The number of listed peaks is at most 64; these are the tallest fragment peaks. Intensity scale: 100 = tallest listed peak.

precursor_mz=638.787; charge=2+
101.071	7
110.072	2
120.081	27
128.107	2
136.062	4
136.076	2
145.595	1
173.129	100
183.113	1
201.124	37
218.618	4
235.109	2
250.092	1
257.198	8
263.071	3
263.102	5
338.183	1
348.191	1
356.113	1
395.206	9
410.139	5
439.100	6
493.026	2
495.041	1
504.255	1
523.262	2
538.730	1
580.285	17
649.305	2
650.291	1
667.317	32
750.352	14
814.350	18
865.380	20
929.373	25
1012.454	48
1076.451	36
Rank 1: TVFDM[Oxidation]SGQGRY (prob. 0.99)
Formula: C54H81N15O19S; Monoisotopic mass: 1275.5554 Da; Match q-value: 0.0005; Observed mass: 1275.559 Da
Interpreted peaks:
101.071	7 [immonium Q]
110.072	2 [unknown]
120.081	27 [immonium F]
128.107	2 [unknown]
136.062	4 [unknown]
136.076	2 [immonium Y]
145.595	1 [unknown]
173.129	100 [a2]
183.113	1 [b2-H2O]
201.124	37 [b2]
218.618	4 [unknown]
235.109	2 [FD-CO internal]
250.092	1 [unknown]
257.198	8 [unknown]
263.071	3 [DM[Oxidation] internal]
263.102	5 [FD internal]
338.183	1 [y2]
348.191	1 [b3]
356.113	1 [unknown]
395.206	9 [y3]
410.139	5 [FDM[Oxidation] internal]
439.100	6 [unknown]
493.026	2 [unknown]
495.041	1 [unknown]
504.255	1 [unknown]
523.262	2 [y4]
538.730	1 [y9++]
580.285	17 [y5]
649.305	2 [y6-H2O]
650.291	1 [y6-NH3]
667.317	32 [y6]
750.352	14 [y7-CH4SO]
814.350	18 [y7]
865.380	20 [y8-CH4SO]
929.373	25 [y8]
1012.454	48 [y9-CH4SO]
1076.451	36 [y9]

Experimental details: This sample is of Homo sapiens origin. Experimental condition: extract: MHC class I immunoprecipitated peptides. Data were acquired on peptides that had not been treated with a protease. Source instrument: orbitrap.